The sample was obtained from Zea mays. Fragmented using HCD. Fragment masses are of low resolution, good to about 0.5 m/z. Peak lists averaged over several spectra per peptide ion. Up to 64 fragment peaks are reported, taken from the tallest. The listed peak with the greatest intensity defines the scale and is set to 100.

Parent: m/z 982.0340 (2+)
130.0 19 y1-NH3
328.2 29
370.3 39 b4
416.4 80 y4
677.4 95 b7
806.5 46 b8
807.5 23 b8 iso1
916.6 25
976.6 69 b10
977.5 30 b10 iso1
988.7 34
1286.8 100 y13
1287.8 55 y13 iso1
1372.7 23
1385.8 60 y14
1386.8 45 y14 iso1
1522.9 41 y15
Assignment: AINAAHVEAVSAENGIGLVK (prob. 0.90)
Chemical formula: C85H143N25O28 | Theoretical neutral mass: 1962.0534 Da | Stretches of unproven order: A1-A4, A9-V10, S11-I16, G17-K20